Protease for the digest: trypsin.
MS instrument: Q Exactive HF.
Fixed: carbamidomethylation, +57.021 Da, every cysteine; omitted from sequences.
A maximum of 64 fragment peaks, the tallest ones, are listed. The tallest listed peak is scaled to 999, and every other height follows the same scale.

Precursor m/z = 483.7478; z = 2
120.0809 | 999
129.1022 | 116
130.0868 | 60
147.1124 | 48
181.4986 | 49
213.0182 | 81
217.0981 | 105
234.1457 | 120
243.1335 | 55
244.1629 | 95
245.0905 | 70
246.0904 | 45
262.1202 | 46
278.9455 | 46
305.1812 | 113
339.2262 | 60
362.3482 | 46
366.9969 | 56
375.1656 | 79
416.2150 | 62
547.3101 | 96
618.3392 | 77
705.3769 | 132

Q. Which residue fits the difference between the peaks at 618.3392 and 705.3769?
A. Delta = 87.0377; match: serine (S) (residue mass 87.0320).

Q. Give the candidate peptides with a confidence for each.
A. {"FNSAIEASK": 0.99}

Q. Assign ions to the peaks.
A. 120.0809 (imm F) | 129.1022 (y1-H2O) | 130.0868 (y1-NH3) | 147.1124 (y1) | 234.1457 (y2) | 243.1335 (int. IE) | 245.0905 (b2-NH3) | 262.1202 (b2) | 305.1812 (y3) | 416.2150 (y4-H2O) | 547.3101 (y5) | 618.3392 (y6) | 705.3769 (y7)